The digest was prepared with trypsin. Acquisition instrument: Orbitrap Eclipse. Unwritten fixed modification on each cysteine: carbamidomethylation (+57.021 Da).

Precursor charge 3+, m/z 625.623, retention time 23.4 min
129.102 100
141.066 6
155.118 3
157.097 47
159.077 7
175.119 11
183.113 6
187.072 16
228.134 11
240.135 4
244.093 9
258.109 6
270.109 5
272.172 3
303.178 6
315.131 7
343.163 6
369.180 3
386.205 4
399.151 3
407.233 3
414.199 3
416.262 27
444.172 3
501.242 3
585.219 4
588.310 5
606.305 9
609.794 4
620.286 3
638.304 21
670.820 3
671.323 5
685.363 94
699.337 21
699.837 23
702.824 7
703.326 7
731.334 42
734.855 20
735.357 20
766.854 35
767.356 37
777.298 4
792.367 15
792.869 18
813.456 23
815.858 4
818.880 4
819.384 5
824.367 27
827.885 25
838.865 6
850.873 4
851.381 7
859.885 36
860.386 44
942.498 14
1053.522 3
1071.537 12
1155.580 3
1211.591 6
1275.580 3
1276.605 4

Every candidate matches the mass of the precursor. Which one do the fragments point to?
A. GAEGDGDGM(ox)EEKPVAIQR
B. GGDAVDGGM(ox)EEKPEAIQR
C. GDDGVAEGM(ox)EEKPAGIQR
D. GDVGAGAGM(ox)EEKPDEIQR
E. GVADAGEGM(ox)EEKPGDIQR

Best fit: E
Matched b and y ions: 6 for A, 4 for B, 5 for C, 4 for D and 21 for E.

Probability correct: 0.99
Matched peaks:
a2: 129.102
b2: 157.097
AD-CO internal: 159.077
y1: 175.119
AD internal: 187.072
b3: 228.134
DAG internal: 244.093
ADA internal: 258.109
PGD internal: 270.109
y2: 303.178
ADAG internal: 315.131
b4: 343.163
a5: 386.205
y7++: 407.233
b5: 414.199
y3: 416.262
y5: 588.310
y11-CH4SO++: 606.305
y10++: 609.794
y11++: 638.304
y6: 685.363
y13-CH4SO++: 699.337
y13-CH4SO++ M+1: 699.837
y12++: 702.824
y12++ M+1: 703.326
y13++: 731.334
y14-CH4SO++: 734.855
y14-CH4SO++ M+1: 735.357
y14++: 766.854
y14++ M+1: 767.356
y15-CH4SO++: 792.367
y15-CH4SO++ M+1: 792.869
y7: 813.456
y15-NH3++: 815.858
y15++: 824.367
y16-CH4SO++: 827.885
b17++: 850.873
b17++ M+1: 851.381
y16++: 859.885
y16++ M+1: 860.386
y8: 942.498
y9: 1071.537